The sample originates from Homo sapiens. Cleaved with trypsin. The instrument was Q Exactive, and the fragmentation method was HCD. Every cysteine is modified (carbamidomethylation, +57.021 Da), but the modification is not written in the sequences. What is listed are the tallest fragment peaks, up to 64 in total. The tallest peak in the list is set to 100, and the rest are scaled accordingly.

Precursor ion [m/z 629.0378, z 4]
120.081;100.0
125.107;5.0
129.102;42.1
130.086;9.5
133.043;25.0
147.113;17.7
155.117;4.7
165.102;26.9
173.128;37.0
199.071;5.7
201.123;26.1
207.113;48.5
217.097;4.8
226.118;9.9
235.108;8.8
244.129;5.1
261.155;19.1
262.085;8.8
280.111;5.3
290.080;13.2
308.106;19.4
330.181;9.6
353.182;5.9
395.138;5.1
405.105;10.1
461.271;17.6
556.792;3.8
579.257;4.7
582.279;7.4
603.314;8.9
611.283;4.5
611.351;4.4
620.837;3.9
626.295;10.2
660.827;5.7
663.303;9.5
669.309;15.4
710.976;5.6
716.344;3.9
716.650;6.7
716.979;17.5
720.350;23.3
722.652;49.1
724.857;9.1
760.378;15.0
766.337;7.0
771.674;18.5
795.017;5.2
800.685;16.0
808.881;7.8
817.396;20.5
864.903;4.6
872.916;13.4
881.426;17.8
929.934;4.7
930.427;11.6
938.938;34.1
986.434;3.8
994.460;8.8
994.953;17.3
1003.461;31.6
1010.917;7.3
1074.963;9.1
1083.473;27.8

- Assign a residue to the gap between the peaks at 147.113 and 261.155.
  A gap of 114.042 fits asparagine (N), residue mass 114.043.

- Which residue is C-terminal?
  Lysine (K).

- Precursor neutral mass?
  2512.122 Da, found by subtracting 1.00728 from the m/z and multiplying the difference by 4.

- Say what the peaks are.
  * 147.113 = y1 +K
* 261.155 = y2 +N
* 461.271 = y4 +SL
* 720.350 = y7 +GSD
* 603.314 = y11^2+
* 660.827 = y12^2+ +D
* 724.857 = y13^2+ +Q
* 760.378 = y14^2+ +A
* 817.396 = y15^2+ +N
* 881.426 = y16^2+ +Q
* 938.938 = y17^2+ +D
* 626.295 = y17^3+
* 1003.461 = y18^2+ +E
* 669.309 = y18^3+
* 1083.473 = y19^2+ +C
* 722.652 = y19^3+
* 771.674 = y20^3+ +F
* 800.685 = y21^3+ +S
* 201.123 = b2 +LS
* 129.102 = y1-18
* 130.086 = y1-17
* 244.129 = y2-17
* 716.344 = y13-17^2+
* 808.881 = y15-17^2+
* 872.916 = y16-17^2+
* 929.934 = y17-18^2+
* 930.427 = y17-17^2+
* 994.460 = y18-18^2+
* 994.953 = y18-17^2+
* 1074.963 = y19-17^2+
* 330.181 = b3-18
* 173.128 = a2
* 207.113 = internal SF-28
* 217.097 = internal SF-18
* 235.108 = internal SF
* 262.085 = internal CE-28
* 280.111 = internal FC-28
* 290.080 = internal CE
* 308.106 = internal FC
* 395.138 = internal SFC
* 405.105 = internal CED
* 120.081 = imm F
* 133.043 = imm C(cam)

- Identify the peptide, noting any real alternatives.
  #1 LSFCEDQNAQDRNSKGSDSLNK (prob. 0.99)

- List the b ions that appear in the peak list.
  b2.